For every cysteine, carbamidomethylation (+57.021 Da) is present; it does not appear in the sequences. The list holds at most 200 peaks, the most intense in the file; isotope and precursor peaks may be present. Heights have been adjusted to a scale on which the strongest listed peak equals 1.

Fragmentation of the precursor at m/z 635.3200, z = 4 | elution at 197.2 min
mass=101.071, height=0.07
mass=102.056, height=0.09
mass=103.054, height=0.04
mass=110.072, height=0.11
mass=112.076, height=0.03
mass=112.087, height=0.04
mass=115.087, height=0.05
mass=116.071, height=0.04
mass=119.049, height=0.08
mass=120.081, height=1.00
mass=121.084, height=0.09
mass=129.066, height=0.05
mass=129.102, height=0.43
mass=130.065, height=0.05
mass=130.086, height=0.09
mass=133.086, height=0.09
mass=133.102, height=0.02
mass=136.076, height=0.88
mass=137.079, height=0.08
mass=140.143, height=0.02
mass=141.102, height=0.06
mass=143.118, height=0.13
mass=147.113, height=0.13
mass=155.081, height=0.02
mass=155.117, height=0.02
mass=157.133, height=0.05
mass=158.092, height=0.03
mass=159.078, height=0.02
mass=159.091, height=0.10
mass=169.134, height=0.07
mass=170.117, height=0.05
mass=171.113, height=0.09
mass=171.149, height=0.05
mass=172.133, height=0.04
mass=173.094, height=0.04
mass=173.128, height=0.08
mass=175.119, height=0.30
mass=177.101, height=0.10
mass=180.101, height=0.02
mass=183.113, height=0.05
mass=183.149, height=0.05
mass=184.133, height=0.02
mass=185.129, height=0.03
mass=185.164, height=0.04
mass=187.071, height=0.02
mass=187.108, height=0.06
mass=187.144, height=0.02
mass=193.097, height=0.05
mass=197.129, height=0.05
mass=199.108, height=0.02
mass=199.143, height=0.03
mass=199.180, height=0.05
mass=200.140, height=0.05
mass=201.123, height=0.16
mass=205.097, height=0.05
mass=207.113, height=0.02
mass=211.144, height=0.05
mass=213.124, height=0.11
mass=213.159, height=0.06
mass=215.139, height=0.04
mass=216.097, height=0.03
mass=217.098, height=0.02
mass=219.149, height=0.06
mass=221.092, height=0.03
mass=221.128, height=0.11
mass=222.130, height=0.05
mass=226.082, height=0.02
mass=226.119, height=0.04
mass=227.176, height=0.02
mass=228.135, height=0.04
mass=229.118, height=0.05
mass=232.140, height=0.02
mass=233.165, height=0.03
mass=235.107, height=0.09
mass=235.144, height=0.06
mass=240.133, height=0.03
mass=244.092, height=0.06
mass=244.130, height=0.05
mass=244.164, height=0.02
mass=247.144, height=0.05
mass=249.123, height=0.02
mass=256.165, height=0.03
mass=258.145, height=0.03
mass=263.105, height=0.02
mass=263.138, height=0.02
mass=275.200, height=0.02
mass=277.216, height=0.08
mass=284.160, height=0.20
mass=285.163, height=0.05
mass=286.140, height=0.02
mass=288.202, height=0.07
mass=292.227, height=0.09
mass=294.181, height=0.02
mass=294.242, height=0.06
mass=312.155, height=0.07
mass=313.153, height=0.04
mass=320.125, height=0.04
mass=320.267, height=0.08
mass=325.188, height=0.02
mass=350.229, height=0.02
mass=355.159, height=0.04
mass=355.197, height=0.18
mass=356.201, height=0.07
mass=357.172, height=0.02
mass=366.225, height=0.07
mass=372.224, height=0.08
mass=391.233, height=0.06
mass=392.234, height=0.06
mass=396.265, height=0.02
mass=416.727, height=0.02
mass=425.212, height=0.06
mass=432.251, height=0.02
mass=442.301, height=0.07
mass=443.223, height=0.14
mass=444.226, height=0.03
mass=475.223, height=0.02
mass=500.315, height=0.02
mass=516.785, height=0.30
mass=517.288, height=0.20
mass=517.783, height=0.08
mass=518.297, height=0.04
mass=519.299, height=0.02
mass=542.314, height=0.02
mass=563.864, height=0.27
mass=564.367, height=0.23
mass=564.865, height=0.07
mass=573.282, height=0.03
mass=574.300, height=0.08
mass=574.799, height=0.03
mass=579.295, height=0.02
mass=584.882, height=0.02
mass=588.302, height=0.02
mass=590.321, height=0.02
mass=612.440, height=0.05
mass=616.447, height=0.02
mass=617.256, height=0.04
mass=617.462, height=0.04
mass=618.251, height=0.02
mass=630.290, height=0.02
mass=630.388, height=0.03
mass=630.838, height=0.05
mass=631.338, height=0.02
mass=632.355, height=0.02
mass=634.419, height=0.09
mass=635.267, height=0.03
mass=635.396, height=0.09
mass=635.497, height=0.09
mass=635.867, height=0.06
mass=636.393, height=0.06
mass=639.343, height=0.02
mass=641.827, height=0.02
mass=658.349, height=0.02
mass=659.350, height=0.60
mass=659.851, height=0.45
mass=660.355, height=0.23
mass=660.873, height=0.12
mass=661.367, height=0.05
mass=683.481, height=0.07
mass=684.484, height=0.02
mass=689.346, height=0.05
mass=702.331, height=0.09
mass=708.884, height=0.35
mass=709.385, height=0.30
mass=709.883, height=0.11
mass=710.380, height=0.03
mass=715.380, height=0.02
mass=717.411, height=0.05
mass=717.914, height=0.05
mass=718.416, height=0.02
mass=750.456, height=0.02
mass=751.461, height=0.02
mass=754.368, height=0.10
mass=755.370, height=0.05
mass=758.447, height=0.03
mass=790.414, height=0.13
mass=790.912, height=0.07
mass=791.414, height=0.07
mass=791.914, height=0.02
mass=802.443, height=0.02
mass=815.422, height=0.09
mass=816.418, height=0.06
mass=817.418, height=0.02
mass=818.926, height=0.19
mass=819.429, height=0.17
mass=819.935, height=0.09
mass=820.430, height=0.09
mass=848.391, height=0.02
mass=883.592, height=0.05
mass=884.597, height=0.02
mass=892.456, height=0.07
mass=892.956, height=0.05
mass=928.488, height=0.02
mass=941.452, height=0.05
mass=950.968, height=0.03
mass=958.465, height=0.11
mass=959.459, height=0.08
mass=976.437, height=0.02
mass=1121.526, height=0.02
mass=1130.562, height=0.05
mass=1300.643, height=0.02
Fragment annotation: imm(F) 120.081, imm(Y) 136.076, y11^2+ 659.350, y11^2+ 13C 659.851, y12^2+ 708.884, y8^2+ 516.785, y1 175.119, y12^2+ 13C 709.385, y11^2+ 13C2 660.355, y8^2+ 13C 517.288, y14^2+ 818.926, y14^2+ 13C 819.429, internal SI 201.123, b4 443.223, internal GI-CO 143.118, y13^2+ 790.414, b9 958.465, y12^2+ 13C2 709.883, b7 754.368, internal FG-CO 177.101, imm(F) 13C 121.084, imm(E) 102.056, y14^2+ 13C2 819.935, y5-NH3 702.331, internal GI 171.113, y6-NH3 815.422, y14^2+ 13C3 820.430, imm(Y) 13C 137.079, internal SI-CO 173.128, y9^2+ 574.300, internal PV-CO 169.134, y13^2+ 13C 790.912, y13^2+ 13C2 791.414, y15^2+ 892.456, internal PVD 312.155, imm(Q) 101.071, y6-NH3 13C 816.418, b2 244.092, internal YV-CO 235.144, b4-H2O 425.212, internal SI-H2O 183.113, b7 13C 755.370, internal PV 197.129, internal GY-CO 193.097, y10^2+ 630.838, internal KA 200.140, internal FG 205.097, y9-NH3 1130.562, internal IL-CO 199.180, internal ID 229.118, y15^2+ 13C 892.956, b3-NH3 355.159, imm(R-NH3) 112.087, internal DFG 320.125, a2 216.097, y9^2+ 13C 574.799, y1-NH3 158.092, internal EK 258.145, b4 13C 444.226, internal EK-H2O 240.133, y12^2+ 13C3 710.380, internal GY 221.092, b2-H2O 226.082, y10^2+ 13C 631.338, y6-NH3 13C2 817.418, b6 639.343, y13^2+ 13C3 791.914, internal IL 227.176, internal YV 263.138, y6^2+ 416.727, y4 590.321, internal GID 286.140, b10 1121.526
Interpretation: NEKAPVDFGYVGIDSILEQMRR as its M+1 isotope
Certainty: 90%
Runners-up: nothing close
Chemical formula: C111H177N31O35S | Bond coverage: 14 of 21 | Source protein: Septin-9 (SEPTIN9, Q9UHD8) | Observed mass: 2537.251 Da (M+1 peak) | Residues whose order the peaks leave open: N1-E2, K3-A4, P5-V6, S15-I16, L17-E18, Q19-R21

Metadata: The sample was taken from Homo sapiens. Experimental condition: material: peripheral blood mononuclear cells; treatment: inflammatory stimulation; extract: nuclear proteins; method: Q Exactive LC-MS/MS. The protein sample was treated with trypsin for digestion. Precursor fragmentation: HCD.